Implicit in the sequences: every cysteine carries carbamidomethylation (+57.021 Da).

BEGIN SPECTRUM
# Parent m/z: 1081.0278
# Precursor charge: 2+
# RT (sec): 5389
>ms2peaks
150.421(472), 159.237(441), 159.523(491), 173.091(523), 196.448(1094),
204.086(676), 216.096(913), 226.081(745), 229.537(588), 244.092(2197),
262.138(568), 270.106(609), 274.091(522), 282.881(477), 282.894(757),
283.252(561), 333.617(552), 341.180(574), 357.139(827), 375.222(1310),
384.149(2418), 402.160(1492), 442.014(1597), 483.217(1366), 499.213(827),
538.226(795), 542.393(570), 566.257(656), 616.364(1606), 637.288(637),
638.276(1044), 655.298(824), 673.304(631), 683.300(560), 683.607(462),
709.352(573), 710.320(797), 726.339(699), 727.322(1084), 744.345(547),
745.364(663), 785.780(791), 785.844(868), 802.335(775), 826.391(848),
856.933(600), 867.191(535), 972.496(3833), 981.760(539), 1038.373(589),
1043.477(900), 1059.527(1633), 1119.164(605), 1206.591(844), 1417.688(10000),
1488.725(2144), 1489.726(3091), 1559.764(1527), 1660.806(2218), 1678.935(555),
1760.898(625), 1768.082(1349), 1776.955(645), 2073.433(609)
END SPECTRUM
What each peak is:
173.091	internal TA
216.096	a2+
226.081	b2-H2O+
244.092	b2+
262.138	y2+
341.180	internal TAAP
357.139	internal PSGD
375.222	y3+
384.149	b4-H2O+
402.160	b4+
483.217	b5-H2O+
499.213	internal PSGDAA
616.364	y6+
655.298	b7-H2O+
709.352	y14++
726.339	b8-H2O+
727.322	b8-NH3+
744.345	b8+
972.496	y10+
1059.527	y11+
1206.591	y12+
1417.688	y14+
1488.725	y15+
1489.726	y15+ isotope
1559.764	y16+
1660.806	y17+
Proposed sequence: NEGTVTAAPNFSPSGDAAVLDK
Reliability: high, 99%
Error: +3.5 ppm
Explained intensity: 63%
Cleavages seen: 12 of 21
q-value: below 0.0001
Neutral mass: 2160.041 Da

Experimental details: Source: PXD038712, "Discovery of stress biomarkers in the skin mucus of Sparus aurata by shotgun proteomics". Organism: Sparus aurata. Experimental condition: material: skin mucus; treatment: hypoxia. Proteins were cut into peptides with trypsin. These spectra were measured on Q Exactive.